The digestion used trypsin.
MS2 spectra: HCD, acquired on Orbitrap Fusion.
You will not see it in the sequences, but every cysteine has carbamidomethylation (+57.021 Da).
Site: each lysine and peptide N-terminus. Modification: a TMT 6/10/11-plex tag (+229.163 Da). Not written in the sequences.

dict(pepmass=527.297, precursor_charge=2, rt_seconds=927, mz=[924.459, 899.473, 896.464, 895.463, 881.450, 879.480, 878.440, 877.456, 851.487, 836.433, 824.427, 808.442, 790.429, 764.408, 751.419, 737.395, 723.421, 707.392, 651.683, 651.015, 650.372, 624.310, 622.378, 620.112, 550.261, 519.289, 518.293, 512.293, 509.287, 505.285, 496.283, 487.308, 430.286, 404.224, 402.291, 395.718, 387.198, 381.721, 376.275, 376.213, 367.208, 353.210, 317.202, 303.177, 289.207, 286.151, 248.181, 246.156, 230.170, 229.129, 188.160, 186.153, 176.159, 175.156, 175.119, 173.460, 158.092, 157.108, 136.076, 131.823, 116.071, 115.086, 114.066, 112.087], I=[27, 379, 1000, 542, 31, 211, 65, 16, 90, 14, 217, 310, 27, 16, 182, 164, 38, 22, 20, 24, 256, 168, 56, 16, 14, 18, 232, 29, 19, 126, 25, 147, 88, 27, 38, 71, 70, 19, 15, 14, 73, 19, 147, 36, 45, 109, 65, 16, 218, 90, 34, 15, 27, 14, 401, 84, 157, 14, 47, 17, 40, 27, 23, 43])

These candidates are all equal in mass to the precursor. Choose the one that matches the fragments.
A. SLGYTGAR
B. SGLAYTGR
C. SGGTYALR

It's A: SLGYTGAR. Matching b and y ions: 13 for A, 5 for B and 4 for C.

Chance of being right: 99%
Assignments: 175.119 [y1 +R], 246.156 [y2 +A], 303.177 [y3 +G], 404.224 [y4 +T], 624.310 [y6 +GY], 737.395 [y7 +L], 317.202 [b1 +S], 430.286 [b2 +L], 487.308 [b3 +G], 650.372 [b4 +Y], 751.419 [b5 +T], 808.442 [b6 +G], 879.480 [b7 +A], 157.108 [y1-H2O], 158.092 [y1-NH3], 229.129 [y2-NH3], 286.151 [y3-NH3], 387.198 [y4-NH3], 550.261 [y5-NH3], 790.429 [b6-H2O], 289.207 [a1], 402.291 [a2], 622.378 [a4], 723.421 [a5], 851.487 [a7], 518.293 [precursor-H2O 2+], 112.087 [immonium R-NH3], 136.076 [immonium Y], 230.170 [cleaved tag]